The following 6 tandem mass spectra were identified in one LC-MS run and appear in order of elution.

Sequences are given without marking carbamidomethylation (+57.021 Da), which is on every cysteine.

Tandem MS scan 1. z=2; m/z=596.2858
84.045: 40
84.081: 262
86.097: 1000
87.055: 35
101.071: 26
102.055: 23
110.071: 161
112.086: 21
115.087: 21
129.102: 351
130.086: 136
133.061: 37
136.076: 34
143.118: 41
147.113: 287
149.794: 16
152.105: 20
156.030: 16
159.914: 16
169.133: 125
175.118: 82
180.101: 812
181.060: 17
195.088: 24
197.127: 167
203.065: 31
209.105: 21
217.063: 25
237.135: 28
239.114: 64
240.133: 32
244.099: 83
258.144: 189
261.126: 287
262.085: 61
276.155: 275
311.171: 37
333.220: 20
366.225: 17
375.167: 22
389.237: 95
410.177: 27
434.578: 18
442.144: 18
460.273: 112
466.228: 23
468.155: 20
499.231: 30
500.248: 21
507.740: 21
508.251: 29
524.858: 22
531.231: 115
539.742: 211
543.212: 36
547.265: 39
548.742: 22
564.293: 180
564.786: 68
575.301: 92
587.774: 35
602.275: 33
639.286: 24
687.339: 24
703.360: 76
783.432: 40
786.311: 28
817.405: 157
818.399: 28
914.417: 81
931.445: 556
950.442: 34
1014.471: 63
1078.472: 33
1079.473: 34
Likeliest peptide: IM[Oxidation]NNQDAIEK
Confidence: high, 99%
Not ruled out: none found
Elemental formula: C48H82N14O19S
Fragment annotation:
m/z 86.097: L/I immonium
m/z 931.445: y(8)
m/z 129.102: y(1)-H2O
m/z 147.113: y(1)
m/z 261.126: b(2)
m/z 276.155: y(2)
m/z 84.081: K-NH3 immonium
m/z 539.742: y(9)++
m/z 258.144: y(2)-H2O
m/z 197.127: b(2)-CH4SO
m/z 817.405: y(7)
m/z 130.086: y(1)-NH3
m/z 531.231: y(9)-NH3++
m/z 460.273: y(4)
m/z 389.237: y(3)
m/z 575.301: y(5)
m/z 914.417: y(8)-NH3
m/z 703.360: y(6)
m/z 262.085: internal M[Oxidation]N
m/z 84.045: E-H2O immonium
m/z 311.171: b(3)-CH4SO
m/z 587.774: parent-NH3++
m/z 87.055: N immonium
m/z 1079.473: y(9) M+1
m/z 1078.472: y(9)
m/z 786.311: b(7)-NH3
m/z 101.071: Q immonium
m/z 466.228: y(8)++
m/z 102.055: E immonium
m/z 375.167: b(3)

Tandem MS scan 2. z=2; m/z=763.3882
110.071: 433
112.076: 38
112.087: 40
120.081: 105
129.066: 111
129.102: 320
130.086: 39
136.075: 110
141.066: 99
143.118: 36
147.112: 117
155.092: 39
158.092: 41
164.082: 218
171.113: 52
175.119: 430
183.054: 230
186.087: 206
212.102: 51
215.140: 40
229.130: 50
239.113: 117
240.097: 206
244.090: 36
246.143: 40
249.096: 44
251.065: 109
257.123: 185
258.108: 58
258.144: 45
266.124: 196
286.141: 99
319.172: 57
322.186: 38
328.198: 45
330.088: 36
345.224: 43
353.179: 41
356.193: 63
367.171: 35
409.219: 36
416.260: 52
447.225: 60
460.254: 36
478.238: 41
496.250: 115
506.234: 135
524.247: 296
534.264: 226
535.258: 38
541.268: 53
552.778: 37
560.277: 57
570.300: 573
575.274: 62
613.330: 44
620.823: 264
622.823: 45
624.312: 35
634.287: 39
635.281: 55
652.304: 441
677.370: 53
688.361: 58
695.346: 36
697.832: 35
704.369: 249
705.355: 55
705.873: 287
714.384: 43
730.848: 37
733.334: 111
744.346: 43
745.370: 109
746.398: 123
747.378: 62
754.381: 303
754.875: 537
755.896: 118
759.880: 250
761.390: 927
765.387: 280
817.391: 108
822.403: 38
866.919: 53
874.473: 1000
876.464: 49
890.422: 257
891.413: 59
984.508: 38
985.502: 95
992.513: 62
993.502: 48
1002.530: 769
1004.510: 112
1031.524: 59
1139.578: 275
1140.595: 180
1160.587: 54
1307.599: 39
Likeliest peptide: N[Deamidated]GLTHQLGGLSQGSR
Confidence: high, 99%
Not ruled out: none found
Elemental formula: C62H104N22O23
Fragment annotation:
m/z 874.473: y(9)
m/z 761.390: y(8)
m/z 1002.530: y(10)
m/z 570.300: y(11)++
m/z 754.875: parent-NH3++
m/z 652.304: b(6)
m/z 110.071: H immonium
m/z 175.119: y(1)
m/z 754.381: parent-H2O++
m/z 524.247: b(5)
m/z 705.873: y(14)++
m/z 765.387: b(7)
m/z 1139.578: y(11)
m/z 620.823: y(12)++
m/z 704.369: y(7)
m/z 534.264: y(5)
m/z 186.087: internal QG
m/z 266.124: internal HQ
m/z 506.234: b(5)-H2O
m/z 239.113: internal TH
m/z 496.250: a(5)
m/z 286.141: b(3)
m/z 985.502: y(10)-NH3
m/z 356.193: internal QLGG
m/z 992.513: b(10)
m/z 747.378: b(7)-H2O
m/z 447.225: y(4)
m/z 319.172: y(3)
m/z 635.281: b(6)-NH3
m/z 677.370: y(13)++
m/z 171.113: internal GL
m/z 258.144: a(3)
m/z 158.092: y(1)-NH3
m/z 112.087: R-NH3 immonium
m/z 215.140: internal LT
m/z 634.287: b(6)-H2O
m/z 822.403: b(8)
m/z 984.508: y(10)-H2O
m/z 143.118: internal GL-CO
m/z 409.219: internal GLTH
m/z 624.312: b(13)-NH3++
m/z 367.171: internal THQ

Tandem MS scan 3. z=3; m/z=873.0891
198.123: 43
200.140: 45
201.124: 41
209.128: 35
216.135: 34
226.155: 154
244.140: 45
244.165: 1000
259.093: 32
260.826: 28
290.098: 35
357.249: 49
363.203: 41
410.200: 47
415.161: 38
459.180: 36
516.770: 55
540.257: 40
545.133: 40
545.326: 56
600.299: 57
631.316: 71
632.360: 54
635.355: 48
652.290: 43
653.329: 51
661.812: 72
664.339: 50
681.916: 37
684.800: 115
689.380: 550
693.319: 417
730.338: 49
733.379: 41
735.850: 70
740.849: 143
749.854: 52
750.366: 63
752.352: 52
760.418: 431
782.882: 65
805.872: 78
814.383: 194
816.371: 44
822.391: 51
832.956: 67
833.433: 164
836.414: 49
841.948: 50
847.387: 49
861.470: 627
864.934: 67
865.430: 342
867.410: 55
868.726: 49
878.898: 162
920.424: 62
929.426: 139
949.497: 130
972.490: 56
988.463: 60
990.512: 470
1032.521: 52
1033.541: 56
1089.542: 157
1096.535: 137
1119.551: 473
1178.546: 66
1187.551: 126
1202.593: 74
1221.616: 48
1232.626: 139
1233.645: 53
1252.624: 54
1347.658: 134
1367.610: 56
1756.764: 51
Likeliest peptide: KSFSKEELM[Oxidation]SSDLEETAGSTSIPK
Confidence: high, 99%
Not ruled out: none found
Elemental formula: C110H181N27O44S
Fragment annotation:
m/z 244.165: y(2)
m/z 861.470: y(9)
m/z 689.380: y(7)
m/z 1119.551: y(11)
m/z 990.512: y(10)
m/z 760.418: y(8)
m/z 693.319: b(12)++
m/z 814.383: b(14)++
m/z 878.898: b(15)++
m/z 226.155: y(2)-H2O
m/z 740.849: b(13)-H2O++
m/z 929.426: b(16)++
m/z 1232.626: y(12)
m/z 1096.535: b(9)
m/z 1347.658: y(13)
m/z 949.497: b(8)
m/z 1187.551: b(22)++
m/z 684.800: b(12)-NH3++
m/z 805.872: b(14)-NH3++
m/z 1178.546: b(22)-H2O++
m/z 920.424: b(16)-H2O++
m/z 1367.610: b(12)-H2O
m/z 972.490: y(10)-H2O
m/z 545.326: y(5)
m/z 867.410: parent-NH3+++
m/z 632.360: y(6)
m/z 749.854: b(13)++
m/z 752.352: y(15)-H2O++
m/z 1756.764: b(15)
m/z 836.414: b(7)
m/z 357.249: y(3)
m/z 410.200: b(7)-NH3++
m/z 198.123: b(2)-H2O
m/z 201.124: internal SI
m/z 363.203: b(3)
m/z 540.257: b(9)-NH3++
m/z 290.098: internal SSD
m/z 216.135: b(2)
m/z 259.093: internal EE

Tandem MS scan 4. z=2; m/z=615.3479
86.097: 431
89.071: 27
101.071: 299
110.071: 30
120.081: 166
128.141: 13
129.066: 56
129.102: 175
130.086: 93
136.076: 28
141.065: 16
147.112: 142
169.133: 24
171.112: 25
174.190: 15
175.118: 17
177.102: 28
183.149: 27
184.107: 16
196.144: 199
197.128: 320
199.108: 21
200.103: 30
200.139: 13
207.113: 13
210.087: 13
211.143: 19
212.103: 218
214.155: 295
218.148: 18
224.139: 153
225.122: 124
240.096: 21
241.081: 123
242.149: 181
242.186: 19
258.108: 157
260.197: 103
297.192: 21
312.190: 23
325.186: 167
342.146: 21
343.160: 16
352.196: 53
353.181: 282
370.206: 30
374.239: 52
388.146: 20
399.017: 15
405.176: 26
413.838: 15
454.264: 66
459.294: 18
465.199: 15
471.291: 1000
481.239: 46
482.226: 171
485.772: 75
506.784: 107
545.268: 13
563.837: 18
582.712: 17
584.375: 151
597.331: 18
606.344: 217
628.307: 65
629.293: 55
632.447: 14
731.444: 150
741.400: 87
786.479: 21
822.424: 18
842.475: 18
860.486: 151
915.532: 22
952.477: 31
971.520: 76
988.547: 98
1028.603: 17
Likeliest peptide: QLQEFIPNIK
Confidence: high, 99%
Not ruled out: none found
Elemental formula: C57H92N14O16
Fragment annotation:
m/z 471.291: y(4)
m/z 86.097: L/I immonium
m/z 101.071: a(1)
m/z 214.155: a(2)
m/z 353.181: b(3)-NH3
m/z 212.103: internal PN
m/z 606.344: parent-H2O++
m/z 242.149: b(2)
m/z 129.102: y(1)-H2O
m/z 482.226: b(4)-NH3
m/z 325.186: internal IPN
m/z 120.081: F immonium
m/z 258.108: internal QE
m/z 224.139: b(2)-H2O
m/z 584.375: y(5)
m/z 860.486: y(7)
m/z 731.444: y(6)
m/z 147.112: y(1)
m/z 225.122: b(2)-NH3
m/z 260.197: y(2)
m/z 988.547: y(8)
m/z 130.086: y(1)-NH3
m/z 971.520: y(8)-NH3
m/z 485.772: y(8)-H2O++
m/z 454.264: y(4)-NH3
m/z 628.307: b(5)-H2O
m/z 629.293: b(5)-NH3
m/z 352.196: b(3)-H2O
m/z 374.239: y(3)
m/z 481.239: b(4)-H2O
m/z 370.206: b(3)
m/z 183.149: internal IP-CO
m/z 405.176: internal QEF
m/z 240.096: internal QE-H2O
m/z 211.143: internal IP
m/z 242.186: y(2)-H2O
m/z 842.475: y(7)-H2O
m/z 184.107: internal PN-CO

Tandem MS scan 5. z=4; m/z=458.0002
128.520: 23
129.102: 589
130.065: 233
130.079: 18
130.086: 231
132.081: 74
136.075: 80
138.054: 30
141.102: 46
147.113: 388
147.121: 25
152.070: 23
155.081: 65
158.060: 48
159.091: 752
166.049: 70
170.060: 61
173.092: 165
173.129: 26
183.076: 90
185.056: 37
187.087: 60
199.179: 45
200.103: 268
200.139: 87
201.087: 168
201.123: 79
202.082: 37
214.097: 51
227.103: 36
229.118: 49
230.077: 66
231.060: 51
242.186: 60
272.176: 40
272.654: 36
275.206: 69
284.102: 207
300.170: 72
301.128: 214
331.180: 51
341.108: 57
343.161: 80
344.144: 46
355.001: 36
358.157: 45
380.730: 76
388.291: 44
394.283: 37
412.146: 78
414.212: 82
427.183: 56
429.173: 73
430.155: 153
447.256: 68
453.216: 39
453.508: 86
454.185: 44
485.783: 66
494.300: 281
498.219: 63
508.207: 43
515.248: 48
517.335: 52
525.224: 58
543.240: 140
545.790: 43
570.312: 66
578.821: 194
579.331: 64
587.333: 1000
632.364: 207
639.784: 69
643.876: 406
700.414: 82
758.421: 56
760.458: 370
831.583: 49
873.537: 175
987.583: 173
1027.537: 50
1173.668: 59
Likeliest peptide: AQN[Deamidated]DLIWNIKDELKK
Confidence: fairly high, 85%
Not ruled out: AQ[Deamidated]NDLIWNIKDELKK (very low, 15%)
The peaks do not settle the modification site.
Elemental formula: C82H133N21O26
Fragment annotation, taking the likeliest candidate:
m/z 587.333: y(9)++
m/z 159.091: W immonium
m/z 129.102: y(1)-H2O
m/z 643.876: y(10)++
m/z 147.113: y(1)
m/z 760.458: y(6)
m/z 494.300: y(8)++
m/z 200.103: b(2)
m/z 130.086: y(1)-NH3
m/z 301.128: internal WN
m/z 632.364: y(5)
m/z 578.821: y(9)-NH3++
m/z 873.537: y(7)
m/z 987.583: y(8)
m/z 430.155: b(4)
m/z 543.240: b(5)
m/z 183.076: b(2)-NH3
m/z 700.414: y(11)++
m/z 414.212: internal IWN
m/z 201.123: internal DL-CO
m/z 412.146: b(4)-H2O
m/z 380.730: y(6)++
m/z 300.170: internal IW
m/z 275.206: y(2)
m/z 485.783: y(8)-NH3++
m/z 242.186: internal IK
m/z 1173.668: y(9)
m/z 525.224: b(5)-H2O
m/z 517.335: y(4)
m/z 231.060: internal N[Deamidated]D
m/z 229.118: internal DL
m/z 515.248: a(5)
m/z 344.144: internal N[Deamidated]DL
m/z 388.291: y(3)
m/z 272.176: internal IW-CO

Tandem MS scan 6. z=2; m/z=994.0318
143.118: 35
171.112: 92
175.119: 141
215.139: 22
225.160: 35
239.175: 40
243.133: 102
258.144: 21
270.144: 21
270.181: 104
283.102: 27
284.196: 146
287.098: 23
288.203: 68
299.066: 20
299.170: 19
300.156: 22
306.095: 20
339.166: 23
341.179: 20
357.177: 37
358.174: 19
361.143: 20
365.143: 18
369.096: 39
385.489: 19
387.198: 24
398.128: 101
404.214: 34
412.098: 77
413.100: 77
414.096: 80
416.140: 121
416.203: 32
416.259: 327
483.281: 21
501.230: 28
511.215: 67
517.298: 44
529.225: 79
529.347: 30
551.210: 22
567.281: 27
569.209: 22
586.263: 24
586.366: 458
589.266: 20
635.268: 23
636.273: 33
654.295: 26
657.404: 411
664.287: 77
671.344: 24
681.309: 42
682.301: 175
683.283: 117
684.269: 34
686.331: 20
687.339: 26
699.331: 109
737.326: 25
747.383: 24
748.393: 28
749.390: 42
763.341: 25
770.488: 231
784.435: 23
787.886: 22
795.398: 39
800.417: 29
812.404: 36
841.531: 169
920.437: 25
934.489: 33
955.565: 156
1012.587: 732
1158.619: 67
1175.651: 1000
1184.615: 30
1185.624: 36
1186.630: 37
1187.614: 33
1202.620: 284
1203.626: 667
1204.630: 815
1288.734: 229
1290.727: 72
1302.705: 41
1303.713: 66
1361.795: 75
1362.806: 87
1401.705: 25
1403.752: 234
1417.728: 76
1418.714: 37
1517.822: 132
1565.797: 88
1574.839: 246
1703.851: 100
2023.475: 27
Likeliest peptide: GLIEGNDIYGNALAGIQIR
Confidence: high, 99%
Not ruled out: none found
Elemental formula: C87H143N25O28
Fragment annotation:
m/z 1175.651: y(11)
m/z 1012.587: y(10)
m/z 586.366: y(5)
m/z 657.404: y(6)
m/z 416.259: y(3)
m/z 1574.839: y(15)
m/z 1403.752: y(13)
m/z 770.488: y(7)
m/z 1288.734: y(12)
m/z 682.301: b(7)-NH3
m/z 841.531: y(8)
m/z 955.565: y(9)
m/z 284.196: b(3)
m/z 175.119: y(1)
m/z 1517.822: y(14)
m/z 416.140: internal EGND
m/z 699.331: b(7)
m/z 243.133: internal IE
m/z 1703.851: y(16)
m/z 171.112: b(2)
m/z 288.203: y(2)
m/z 1158.619: y(11)-NH3
m/z 681.309: b(7)-H2O
m/z 795.398: b(8)-NH3
m/z 812.404: b(8)
m/z 143.118: a(2)
m/z 529.347: y(4)
m/z 567.281: b(6)-NH3
m/z 1401.705: b(14)
m/z 287.098: internal GND
m/z 215.139: internal IE-CO
m/z 300.156: internal IEG
m/z 299.170: internal NAL

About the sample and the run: The origin of the sample is Homo sapiens. Experimental condition: method: label-free. Proteolysis was carried out with trypsin. Fragmentation by HCD.